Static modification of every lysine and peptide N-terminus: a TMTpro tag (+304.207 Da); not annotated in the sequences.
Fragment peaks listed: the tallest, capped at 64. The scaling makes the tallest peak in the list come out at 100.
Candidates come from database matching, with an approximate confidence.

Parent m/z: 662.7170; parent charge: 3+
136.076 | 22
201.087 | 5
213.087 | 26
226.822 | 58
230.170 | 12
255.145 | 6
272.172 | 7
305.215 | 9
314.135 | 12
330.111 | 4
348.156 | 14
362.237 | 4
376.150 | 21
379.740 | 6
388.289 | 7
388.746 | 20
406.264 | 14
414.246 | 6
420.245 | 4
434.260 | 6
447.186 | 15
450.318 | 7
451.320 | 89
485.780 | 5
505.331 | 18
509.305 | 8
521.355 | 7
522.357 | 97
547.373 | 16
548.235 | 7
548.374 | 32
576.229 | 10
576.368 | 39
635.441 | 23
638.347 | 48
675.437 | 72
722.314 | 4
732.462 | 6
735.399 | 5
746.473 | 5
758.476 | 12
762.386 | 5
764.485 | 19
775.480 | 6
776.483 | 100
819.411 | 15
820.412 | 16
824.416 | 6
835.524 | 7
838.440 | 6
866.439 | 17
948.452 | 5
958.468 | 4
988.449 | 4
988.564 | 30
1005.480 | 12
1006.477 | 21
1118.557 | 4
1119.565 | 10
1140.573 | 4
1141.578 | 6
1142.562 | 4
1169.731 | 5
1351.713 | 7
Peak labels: 136.076 -> imm. Y, 201.087 -> internal AE, 213.087 -> internal PD, 305.215 -> cleaved tag, 314.135 -> internal TPD, 376.150 -> internal PDY, 406.264 -> b1, 447.186 -> internal PDYA, 451.320 -> y1, 505.331 -> b2, 522.357 -> y2, 548.374 -> a3, 576.229 -> internal PDYAE, 576.368 -> b3, 635.441 -> y3, 675.437 -> b4, 746.473 -> y4-H2O, 758.476 -> b5-H2O, 764.485 -> y4, 776.483 -> b5, 835.524 -> y5, 988.564 -> b7, 1351.713 -> b10
Candidate: TVAVTPDYAEIAK (confidence 99%)
Modifications: only the fixed ones
Calculated mass: 1985.1330 Da
Matched intensity: 62%
Cleavages seen: 11 of 12
Neutral mass: 1985.129 Da
Order taken from the database: P6-D7

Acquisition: Protease for the digest: trypsin. Run on Orbitrap Fusion Lumos.